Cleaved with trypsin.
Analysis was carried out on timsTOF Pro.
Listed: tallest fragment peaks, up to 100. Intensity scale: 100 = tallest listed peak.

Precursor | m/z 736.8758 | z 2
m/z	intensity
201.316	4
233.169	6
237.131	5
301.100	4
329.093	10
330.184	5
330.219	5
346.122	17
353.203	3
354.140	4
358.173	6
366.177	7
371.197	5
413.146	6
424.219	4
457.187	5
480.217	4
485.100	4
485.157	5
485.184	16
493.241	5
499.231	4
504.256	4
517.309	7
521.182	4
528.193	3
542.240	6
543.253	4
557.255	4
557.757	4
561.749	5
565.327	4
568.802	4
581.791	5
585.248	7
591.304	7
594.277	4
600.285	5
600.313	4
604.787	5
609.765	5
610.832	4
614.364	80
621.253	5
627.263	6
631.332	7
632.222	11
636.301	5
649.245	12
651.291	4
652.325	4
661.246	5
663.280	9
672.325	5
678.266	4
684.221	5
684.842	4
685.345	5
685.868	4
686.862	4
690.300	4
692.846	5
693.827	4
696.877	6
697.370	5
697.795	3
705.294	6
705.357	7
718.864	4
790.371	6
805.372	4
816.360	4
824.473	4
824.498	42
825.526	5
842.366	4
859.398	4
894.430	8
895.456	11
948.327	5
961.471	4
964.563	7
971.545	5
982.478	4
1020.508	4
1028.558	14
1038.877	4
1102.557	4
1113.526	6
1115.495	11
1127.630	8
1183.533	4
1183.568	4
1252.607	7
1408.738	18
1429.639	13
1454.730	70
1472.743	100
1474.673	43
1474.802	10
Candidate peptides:
* QGC(+57.02)VGM(+15.99)PLPGVSVR [fairly high]
Chemical formula: C61H105N19O19S2
Monoisotopic mass: 1471.7276 Da
Error: +6.4 ppm
Backbone bonds with an ion: 6 of 13
Order not fixed by the main ion series: Q1-C3, P7-L8, G10-R14
Peak assignments:
329.093  b3-NH3
346.122  b3
485.184  b5-NH3
517.309  y5
585.248  b6-CH4SO
614.364  y6
621.253  a6
632.222  b6-NH3
649.245  b6
824.498  y8
842.366  b8-NH3
964.563  y10-CH4SO
971.545  y9
1028.558  y10
1127.630  y11
1472.743  prec